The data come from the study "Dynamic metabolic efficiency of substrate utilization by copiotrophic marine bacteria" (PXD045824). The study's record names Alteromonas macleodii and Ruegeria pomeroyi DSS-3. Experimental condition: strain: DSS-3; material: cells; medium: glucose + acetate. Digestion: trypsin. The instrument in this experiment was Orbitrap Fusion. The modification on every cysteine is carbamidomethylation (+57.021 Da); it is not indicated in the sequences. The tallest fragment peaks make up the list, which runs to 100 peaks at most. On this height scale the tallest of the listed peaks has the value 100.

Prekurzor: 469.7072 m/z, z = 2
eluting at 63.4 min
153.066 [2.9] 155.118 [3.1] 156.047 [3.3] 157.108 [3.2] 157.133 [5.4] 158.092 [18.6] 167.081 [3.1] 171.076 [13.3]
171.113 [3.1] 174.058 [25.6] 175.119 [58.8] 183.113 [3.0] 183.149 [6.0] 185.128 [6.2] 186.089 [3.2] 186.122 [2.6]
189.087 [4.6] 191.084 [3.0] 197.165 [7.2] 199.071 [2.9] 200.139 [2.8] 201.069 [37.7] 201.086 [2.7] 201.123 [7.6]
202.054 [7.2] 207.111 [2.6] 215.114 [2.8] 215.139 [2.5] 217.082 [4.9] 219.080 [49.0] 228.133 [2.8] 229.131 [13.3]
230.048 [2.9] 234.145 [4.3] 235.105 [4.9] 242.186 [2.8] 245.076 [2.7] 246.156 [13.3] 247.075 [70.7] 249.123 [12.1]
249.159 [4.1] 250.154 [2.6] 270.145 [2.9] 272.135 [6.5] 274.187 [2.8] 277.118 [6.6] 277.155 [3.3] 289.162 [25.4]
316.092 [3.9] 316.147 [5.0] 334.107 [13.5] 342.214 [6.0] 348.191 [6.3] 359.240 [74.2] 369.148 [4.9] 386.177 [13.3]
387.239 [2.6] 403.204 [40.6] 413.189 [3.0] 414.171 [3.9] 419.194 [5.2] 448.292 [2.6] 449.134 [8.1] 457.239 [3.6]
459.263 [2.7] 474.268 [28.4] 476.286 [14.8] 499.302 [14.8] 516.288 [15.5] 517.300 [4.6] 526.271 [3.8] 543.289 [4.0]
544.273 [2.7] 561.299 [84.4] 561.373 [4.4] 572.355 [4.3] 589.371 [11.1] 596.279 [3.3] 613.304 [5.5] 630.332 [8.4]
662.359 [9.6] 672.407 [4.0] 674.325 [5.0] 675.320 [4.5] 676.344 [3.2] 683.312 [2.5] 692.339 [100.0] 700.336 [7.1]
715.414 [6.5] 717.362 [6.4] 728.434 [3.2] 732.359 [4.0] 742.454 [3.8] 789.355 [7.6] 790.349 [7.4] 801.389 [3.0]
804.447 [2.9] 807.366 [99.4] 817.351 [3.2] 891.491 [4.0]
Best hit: MDMSDIAR (almost certain)
Molecular formula: C36H63N11O14S2
Calculated mass: 937.3997 Da
Explained intensity: 58%
Observed mass: 937.400 Da
Stretches of unproven order: none
Fragment matches: 157.11 is y1-H2O, 157.13 is internal IA-CO, 158.09 is y1-NH3, 175.12 is y1, 185.13 is internal IA, 219.08 is a2, 229.13 is y2-NH3, 246.16 is y2, 247.08 is b2, 316.15 is internal SDI, 334.11 is internal DMS, 342.21 is y3-NH3, 359.24 is y3, 449.13 is internal DMSD, 457.24 is y4-NH3, 474.27 is y4, 543.29 is y5-H2O, 544.27 is y5-NH3, 561.30 is y5, 674.33 is y6-H2O, 692.34 is y6, 789.36 is y7-H2O, 807.37 is y7